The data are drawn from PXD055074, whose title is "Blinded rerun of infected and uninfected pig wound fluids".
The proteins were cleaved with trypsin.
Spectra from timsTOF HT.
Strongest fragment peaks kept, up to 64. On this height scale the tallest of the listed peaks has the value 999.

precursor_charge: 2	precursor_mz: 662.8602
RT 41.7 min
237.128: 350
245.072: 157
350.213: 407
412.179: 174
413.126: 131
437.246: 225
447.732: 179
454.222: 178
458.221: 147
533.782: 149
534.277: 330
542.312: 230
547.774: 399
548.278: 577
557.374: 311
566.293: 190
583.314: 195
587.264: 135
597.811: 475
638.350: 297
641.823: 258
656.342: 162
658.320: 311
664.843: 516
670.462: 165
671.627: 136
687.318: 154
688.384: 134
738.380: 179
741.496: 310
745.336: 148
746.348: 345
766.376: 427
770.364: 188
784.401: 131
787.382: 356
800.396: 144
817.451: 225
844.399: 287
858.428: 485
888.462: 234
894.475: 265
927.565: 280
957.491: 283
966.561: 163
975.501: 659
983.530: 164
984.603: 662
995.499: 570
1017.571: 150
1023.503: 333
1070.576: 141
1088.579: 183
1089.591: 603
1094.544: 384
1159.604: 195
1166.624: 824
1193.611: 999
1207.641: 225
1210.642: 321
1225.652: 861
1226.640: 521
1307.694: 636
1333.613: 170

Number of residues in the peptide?
12 residues in total.

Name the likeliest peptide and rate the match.
* VHLSAEEKEAVL (98%)

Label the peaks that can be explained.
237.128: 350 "unassigned"
245.072: 157 "unassigned"
350.213: 407 "b3"
412.179: 174 "unassigned"
413.126: 131 "unassigned"
437.246: 225 "b4"
447.732: 179 "b8(2+)"
454.222: 178 "unassigned"
458.221: 147 "internal-AEEK"
533.782: 149 "unassigned"
534.277: 330 "unassigned"
542.312: 230 "y5-NH3"
547.774: 399 "b10(2+)"
548.278: 577 "unassigned"
557.374: 311 "unassigned"
566.293: 190 "unassigned"
583.314: 195 "unassigned"
587.264: 135 "unassigned"
597.811: 475 "unassigned"
638.350: 297 "unassigned"
641.823: 258 "unassigned"
656.342: 162 "unassigned"
658.320: 311 "unassigned"
664.843: 516 "unassigned"
670.462: 165 "unassigned"
671.627: 136 "unassigned"
687.318: 154 "unassigned"
688.384: 134 "y6"
738.380: 179 "unassigned"
741.496: 310 "unassigned"
745.336: 148 "unassigned"
746.348: 345 "unassigned"
766.376: 427 "b7"
770.364: 188 "unassigned"
784.401: 131 "unassigned"
787.382: 356 "unassigned"
800.396: 144 "y7-NH3"
817.451: 225 "unassigned"
844.399: 287 "unassigned"
858.428: 485 "unassigned"
888.462: 234 "y8"
894.475: 265 "b8"
927.565: 280 "unassigned"
957.491: 283 "y9-H2O"
966.561: 163 "unassigned"
975.501: 659 "y9"
983.530: 164 "unassigned"
984.603: 662 "unassigned"
995.499: 570 "unassigned"
1017.571: 150 "unassigned"
1023.503: 333 "b9"
1070.576: 141 "y10-H2O"
1088.579: 183 "y10"
1089.591: 603 "unassigned"
1094.544: 384 "b10"
1159.604: 195 "unassigned"
1166.624: 824 "unassigned"
1193.611: 999 "b11"
1207.641: 225 "y11-H2O"
1210.642: 321 "unassigned"
1225.652: 861 "y11"
1226.640: 521 "unassigned"
1307.694: 636 "unassigned"
1333.613: 170 "unassigned"

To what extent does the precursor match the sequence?
The m/z should be 662.8590 in theory, so the error is +1.8 ppm.

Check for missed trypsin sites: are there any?
After K8; 1 in total.

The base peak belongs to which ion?
Peak m/z 1193.611 -> b11: the first 11 residues (VHLSAEEKEAV), charge 1+.